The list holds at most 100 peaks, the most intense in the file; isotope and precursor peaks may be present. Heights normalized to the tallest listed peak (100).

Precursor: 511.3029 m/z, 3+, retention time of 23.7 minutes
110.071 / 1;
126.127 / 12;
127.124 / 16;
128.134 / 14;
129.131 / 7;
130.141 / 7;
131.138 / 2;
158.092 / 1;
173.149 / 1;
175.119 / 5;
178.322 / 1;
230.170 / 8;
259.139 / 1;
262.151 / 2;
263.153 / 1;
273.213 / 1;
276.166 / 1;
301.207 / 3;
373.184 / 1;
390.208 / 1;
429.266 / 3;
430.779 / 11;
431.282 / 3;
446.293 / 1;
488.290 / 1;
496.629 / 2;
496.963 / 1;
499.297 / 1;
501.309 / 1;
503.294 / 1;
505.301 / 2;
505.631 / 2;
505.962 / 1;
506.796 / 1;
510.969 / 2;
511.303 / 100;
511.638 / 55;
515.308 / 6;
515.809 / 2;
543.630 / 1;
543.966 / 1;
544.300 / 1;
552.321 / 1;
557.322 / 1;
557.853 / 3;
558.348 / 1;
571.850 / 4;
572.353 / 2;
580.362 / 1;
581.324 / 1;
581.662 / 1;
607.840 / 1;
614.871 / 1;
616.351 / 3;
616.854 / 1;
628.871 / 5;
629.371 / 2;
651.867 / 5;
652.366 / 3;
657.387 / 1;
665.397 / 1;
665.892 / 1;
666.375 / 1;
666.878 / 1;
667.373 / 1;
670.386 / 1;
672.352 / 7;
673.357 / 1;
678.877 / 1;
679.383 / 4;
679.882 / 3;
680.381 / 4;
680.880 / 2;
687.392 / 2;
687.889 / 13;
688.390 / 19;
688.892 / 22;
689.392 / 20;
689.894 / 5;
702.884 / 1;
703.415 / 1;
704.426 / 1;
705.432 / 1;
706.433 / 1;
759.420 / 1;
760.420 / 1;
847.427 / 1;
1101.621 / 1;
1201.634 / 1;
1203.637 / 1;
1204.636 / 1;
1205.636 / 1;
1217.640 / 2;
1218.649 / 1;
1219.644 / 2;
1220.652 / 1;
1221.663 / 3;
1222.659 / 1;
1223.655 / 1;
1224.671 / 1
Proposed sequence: [TMT6plex]-AQQDK[TMT6plex]LNTR
Posterior probability: 0.99
Modifications: a TMT 6/10/11-plex tag on the N-terminus and a TMT 6/10/11-plex tag on K5
Chemical formula: C59[13C]8H116N18[15N]2O20
Matched intensity: 66%
Protein match: Spectrin beta chain, non-erythrocytic 1 (SPTBN1, Q01082)
Location: 928-936
Observed mass: 1530.887 Da
Peak labels: reporter (126.127) | reporter (127.124) | reporter (128.134) | reporter (129.131) | reporter (130.141) | reporter (131.138) | y1-NH3 (158.092) | y1 (175.119) | tag ion (230.170) | y2-NH3 (259.139) | a1 (273.213) | y2 (276.166) | b1 (301.207) | y3-NH3 (373.184) | y3 (390.208) | b2 (429.266) | y5 2+ (430.779) | y5 2+ isotope (431.282) | y6 2+ (488.290) | y4 (503.294) | precursor-H2O 3+ (505.301) | precursor-H2O 3+ isotope (505.631) | precursor-H2O 3+ 2nd isotope (505.962) | b5-NH3 2+ (506.796) | precursor 3+ (511.303) | precursor 3+ isotope (511.638) | b5 2+ (515.308) | b5 2+ isotope (515.809) | y7 2+ (552.321) | b3 (557.322) | b6 2+ (571.850) | b6 2+ isotope (572.353) | y8-NH3 2+ (607.840) | y8 2+ (616.351) | y8 2+ isotope (616.854) | b7 2+ (628.871) | b7 2+ isotope (629.371) | b8-H2O 2+ (670.386) | b4 (672.352) | b4 isotope (673.357)

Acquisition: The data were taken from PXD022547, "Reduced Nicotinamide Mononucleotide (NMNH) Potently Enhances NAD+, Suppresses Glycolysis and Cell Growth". Biological source: Homo sapiens. The sample: material: cultured cells. The proteins underwent trypsin digestion. Spectra were acquired by HCD fragmentation; the instrument was Orbitrap Fusion Lumos.